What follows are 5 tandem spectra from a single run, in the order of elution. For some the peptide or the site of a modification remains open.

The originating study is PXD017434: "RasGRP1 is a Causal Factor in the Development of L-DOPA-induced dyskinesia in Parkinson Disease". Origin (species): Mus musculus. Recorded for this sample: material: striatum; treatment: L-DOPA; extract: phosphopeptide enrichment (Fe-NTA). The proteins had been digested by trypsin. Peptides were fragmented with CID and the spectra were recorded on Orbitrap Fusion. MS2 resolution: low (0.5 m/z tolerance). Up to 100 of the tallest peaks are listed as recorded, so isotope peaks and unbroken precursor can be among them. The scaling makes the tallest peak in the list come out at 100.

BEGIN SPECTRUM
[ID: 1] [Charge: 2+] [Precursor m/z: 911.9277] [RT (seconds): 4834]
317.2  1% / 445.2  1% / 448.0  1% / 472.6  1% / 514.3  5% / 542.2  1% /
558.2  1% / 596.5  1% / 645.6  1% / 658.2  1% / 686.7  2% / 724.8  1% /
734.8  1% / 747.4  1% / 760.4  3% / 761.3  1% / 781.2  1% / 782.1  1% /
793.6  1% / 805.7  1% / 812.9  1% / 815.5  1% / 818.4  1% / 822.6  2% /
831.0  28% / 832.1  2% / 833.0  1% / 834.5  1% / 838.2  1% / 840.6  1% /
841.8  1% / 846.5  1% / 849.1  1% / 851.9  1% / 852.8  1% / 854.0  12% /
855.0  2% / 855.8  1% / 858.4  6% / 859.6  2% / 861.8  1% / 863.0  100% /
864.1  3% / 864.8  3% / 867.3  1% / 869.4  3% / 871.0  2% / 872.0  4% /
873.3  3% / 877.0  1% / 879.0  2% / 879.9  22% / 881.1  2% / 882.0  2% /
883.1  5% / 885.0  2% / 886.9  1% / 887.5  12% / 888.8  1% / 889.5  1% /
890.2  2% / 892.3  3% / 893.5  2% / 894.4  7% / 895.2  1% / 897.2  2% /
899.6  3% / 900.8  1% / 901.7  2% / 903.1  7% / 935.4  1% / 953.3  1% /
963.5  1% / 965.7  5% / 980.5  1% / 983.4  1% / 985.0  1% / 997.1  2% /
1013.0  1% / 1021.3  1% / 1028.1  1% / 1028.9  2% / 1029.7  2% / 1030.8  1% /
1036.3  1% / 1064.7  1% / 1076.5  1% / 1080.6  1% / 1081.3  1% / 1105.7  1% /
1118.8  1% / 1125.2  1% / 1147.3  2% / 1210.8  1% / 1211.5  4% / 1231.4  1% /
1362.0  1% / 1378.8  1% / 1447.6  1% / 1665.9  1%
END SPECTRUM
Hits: {"[TMT6plex]-SQS[Phospho]MDAM[Oxidation]GLSNK[TMT6plex]": "uncertain, 50%", "[TMT6plex]-S[Phospho]QSMDAM[Oxidation]GLSNK[TMT6plex]": "uncertain, 40%"}
Observed mass: 1821.841 Da
Peak annotations (best match): 514.3 is b3-H3PO4; 760.4 is b5-H3PO4; 761.3 is b5-H3PO4 iso1; 858.4 is b5; 863.0 is precursor-H3PO4²⁺; 894.4 is y6; 903.1 is precursor-H2O²⁺; 965.7 is y7; 1211.5 is y9

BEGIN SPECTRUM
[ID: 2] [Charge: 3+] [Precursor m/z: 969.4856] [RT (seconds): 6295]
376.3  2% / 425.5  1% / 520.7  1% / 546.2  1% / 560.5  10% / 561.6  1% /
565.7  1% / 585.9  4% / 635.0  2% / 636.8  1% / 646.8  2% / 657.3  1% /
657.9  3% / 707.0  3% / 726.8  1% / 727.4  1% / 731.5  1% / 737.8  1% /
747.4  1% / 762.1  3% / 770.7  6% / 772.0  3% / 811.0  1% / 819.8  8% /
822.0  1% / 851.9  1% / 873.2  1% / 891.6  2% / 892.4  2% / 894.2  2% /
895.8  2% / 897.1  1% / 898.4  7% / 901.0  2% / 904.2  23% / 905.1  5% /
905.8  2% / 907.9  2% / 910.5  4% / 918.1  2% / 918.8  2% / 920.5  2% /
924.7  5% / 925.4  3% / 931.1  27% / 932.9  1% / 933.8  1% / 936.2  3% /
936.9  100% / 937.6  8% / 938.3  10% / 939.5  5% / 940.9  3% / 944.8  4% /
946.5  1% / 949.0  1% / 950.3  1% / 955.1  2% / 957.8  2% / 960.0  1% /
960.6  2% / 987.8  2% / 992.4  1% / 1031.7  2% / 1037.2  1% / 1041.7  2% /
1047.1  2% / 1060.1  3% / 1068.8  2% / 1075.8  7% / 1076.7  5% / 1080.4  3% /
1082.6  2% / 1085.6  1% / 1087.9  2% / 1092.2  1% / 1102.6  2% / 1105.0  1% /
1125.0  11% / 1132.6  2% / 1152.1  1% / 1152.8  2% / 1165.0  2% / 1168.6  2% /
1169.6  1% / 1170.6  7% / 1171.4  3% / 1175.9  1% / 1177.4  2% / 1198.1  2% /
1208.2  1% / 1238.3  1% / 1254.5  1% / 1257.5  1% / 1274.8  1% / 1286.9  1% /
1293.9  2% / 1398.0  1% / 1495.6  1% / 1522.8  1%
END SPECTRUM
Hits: {"[TMT6plex]-TESVTSGPLS[Phospho]PEGSPSK[TMT6plex]S[Phospho]PSK[TMT6plex]": "favoured, 65%", "[TMT6plex]-TESVTSGPLS[Phospho]PEGS[Phospho]PSK[TMT6plex]SPSK[TMT6plex]": "outside chance, 25%"}
Observed mass: 2905.435 Da
Peak annotations (best match): 560.5 is y3; 561.6 is y3 iso1; 657.9 is y9-H3PO4²⁺; 707.0 is y9²⁺; 891.6 is b7; 936.9 is precursor-H3PO4³⁺; 1125.0 is b18-H3PO4²⁺; 1165.0 is b18-H2O²⁺

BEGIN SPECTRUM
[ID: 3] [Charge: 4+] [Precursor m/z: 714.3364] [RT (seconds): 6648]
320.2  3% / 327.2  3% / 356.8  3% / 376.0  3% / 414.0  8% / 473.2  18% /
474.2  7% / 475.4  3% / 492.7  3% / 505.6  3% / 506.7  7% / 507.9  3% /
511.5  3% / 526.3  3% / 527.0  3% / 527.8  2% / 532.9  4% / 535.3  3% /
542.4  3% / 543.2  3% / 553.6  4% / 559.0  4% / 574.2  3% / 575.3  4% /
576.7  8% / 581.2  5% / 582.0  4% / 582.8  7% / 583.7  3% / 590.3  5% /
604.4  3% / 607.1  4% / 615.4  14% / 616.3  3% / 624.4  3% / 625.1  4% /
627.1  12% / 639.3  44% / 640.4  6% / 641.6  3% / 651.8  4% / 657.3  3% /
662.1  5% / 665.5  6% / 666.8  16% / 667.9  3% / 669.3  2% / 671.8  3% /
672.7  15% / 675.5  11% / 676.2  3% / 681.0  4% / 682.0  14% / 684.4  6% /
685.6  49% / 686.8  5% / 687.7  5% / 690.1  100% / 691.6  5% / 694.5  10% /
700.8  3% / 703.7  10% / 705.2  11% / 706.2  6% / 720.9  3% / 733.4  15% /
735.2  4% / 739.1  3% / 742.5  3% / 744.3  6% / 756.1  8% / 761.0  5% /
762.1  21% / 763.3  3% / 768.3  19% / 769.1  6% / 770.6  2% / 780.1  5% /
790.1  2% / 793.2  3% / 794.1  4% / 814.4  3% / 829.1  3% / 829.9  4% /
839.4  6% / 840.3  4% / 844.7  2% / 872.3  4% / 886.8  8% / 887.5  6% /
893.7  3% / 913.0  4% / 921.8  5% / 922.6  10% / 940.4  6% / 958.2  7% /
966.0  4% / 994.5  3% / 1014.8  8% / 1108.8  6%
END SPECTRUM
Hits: {"[TMT6plex]-ETAAAHQASSS[Phospho]PPIDAATAEPYGFR": "uncertain, 50%", "[TMT6plex]-ETAAAHQAS[Phospho]SSPPIDAATAEPYGFR": "outside chance, 15%", "[TMT6plex]-ETAAAHQASS[Phospho]SPPIDAATAEPYGFR": "outside chance, 15%", "[TMT6plex]-ETAAAHQASSSPPIDAAT[Phospho]AEPYGFR": "outside chance, 5%"}
Observed mass: 2853.316 Da
Peak annotations (best match): 627.1 is b11-H3PO4²⁺; 639.3 is y5; 640.4 is y5 iso1; 675.5 is b12-H3PO4²⁺; 690.1 is precursor-H3PO4⁴⁺; 768.3 is y6; 769.1 is y6 iso1; 839.4 is y7; 840.3 is y7 iso1; 886.8 is b15²⁺; 922.6 is b16²⁺; 940.4 is y8

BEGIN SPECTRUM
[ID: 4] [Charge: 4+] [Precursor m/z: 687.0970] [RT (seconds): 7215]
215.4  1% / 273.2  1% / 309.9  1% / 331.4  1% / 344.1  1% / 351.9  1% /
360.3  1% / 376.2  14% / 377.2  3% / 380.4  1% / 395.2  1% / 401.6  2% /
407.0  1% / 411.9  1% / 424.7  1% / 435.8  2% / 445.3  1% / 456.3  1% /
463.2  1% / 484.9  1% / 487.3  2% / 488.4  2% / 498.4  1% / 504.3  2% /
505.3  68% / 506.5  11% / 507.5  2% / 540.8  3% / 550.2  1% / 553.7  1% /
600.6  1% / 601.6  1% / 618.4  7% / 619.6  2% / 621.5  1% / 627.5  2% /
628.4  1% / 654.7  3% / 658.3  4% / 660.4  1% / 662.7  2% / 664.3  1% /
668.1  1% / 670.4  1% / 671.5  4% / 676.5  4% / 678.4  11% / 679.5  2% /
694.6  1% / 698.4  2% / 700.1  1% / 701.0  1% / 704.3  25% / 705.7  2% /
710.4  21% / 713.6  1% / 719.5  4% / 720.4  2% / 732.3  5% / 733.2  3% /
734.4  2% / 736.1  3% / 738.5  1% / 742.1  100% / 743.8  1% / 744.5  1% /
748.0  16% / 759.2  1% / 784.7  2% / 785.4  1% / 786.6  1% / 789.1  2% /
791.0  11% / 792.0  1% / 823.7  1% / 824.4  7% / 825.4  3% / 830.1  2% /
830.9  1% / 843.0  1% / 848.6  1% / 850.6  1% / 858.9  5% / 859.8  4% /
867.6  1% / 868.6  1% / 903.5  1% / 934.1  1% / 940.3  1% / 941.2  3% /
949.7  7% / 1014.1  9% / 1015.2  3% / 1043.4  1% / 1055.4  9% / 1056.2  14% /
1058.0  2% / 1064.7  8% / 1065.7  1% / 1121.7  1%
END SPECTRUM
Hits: {"[TMT6plex]-TIK[TMT6plex]S[Phospho]PC[Carbamidomethyl]DSGYSYETIEK[TMT6plex]": "favoured, 70%", "[TMT6plex]-TIK[TMT6plex]SPC[Carbamidomethyl]DSGYS[Phospho]YETIEK[TMT6plex]": "outside chance, 10%", "[TMT6plex]-TIK[TMT6plex]SPC[Carbamidomethyl]DSGY[Phospho]SYETIEK[TMT6plex]": "outside chance, 5%", "[TMT6plex]-T[Phospho]IK[TMT6plex]SPC[Carbamidomethyl]DSGYSYETIEK[TMT6plex]": "outside chance, 5%"}
Observed mass: 2744.359 Da
Peak annotations (best match): 376.2 is y1; 377.2 is y1 iso1; 435.8 is b4-H3PO4²⁺; 488.4 is y2-NH3; 505.3 is y2; 506.5 is y2 iso1; 618.4 is y3; 619.6 is y3 iso1; 719.5 is y4; 720.4 is y4 iso1; 824.4 is b10²⁺; 858.9 is b11-H2O²⁺; 949.7 is b12²⁺; 1014.1 is b13²⁺; 1055.4 is b14-H2O²⁺; 1064.7 is b14²⁺

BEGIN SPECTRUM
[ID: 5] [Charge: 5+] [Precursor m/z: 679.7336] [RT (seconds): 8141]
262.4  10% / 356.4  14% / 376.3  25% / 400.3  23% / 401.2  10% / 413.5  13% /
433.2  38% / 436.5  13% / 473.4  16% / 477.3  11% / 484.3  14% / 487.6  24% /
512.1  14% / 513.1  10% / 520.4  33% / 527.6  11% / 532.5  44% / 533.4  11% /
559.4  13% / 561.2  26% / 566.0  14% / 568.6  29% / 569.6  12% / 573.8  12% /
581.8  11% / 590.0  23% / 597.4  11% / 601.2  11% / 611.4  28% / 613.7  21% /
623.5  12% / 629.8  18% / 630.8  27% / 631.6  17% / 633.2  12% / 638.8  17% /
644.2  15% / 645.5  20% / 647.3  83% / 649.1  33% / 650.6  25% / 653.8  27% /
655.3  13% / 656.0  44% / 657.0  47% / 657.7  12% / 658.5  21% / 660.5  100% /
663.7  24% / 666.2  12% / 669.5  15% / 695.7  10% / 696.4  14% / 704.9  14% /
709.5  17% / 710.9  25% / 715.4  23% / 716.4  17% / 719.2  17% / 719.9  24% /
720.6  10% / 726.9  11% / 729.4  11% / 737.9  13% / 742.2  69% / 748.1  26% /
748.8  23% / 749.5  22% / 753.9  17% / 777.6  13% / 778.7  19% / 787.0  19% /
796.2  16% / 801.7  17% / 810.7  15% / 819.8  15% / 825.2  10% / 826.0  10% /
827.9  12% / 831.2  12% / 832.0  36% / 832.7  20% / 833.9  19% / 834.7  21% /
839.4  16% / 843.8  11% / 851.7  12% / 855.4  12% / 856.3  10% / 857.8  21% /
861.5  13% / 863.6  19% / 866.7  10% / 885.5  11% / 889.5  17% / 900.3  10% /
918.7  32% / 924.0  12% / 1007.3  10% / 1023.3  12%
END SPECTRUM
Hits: {"[TMT6plex]-AVPNVDAGS[Phospho]IISDTERS[Phospho]DDGK[TMT6plex]ESGK[TMT6plex]": "outside chance, 35%", "[TMT6plex]-AVPNVDAGSIIS[Phospho]DTERS[Phospho]DDGK[TMT6plex]ESGK[TMT6plex]": "outside chance, 15%", "[TMT6plex]-AVPNVDAGS[Phospho]IIS[Phospho]DTERSDDGK[TMT6plex]ESGK[TMT6plex]": "outside chance, 15%", "[TMT6plex]-AVPNVDAGS[Phospho]IISDT[Phospho]ERSDDGK[TMT6plex]ESGK[TMT6plex]": "outside chance, 15%"}
Observed mass: 3393.632 Da
Peak annotations (best match): 376.3 is y1; 400.3 is b2; 433.2 is y2; 520.4 is y3; 532.5 is y6²⁺; 611.4 is b4; 660.5 is precursor-H3PO4⁵⁺; 924.0 is y12²⁺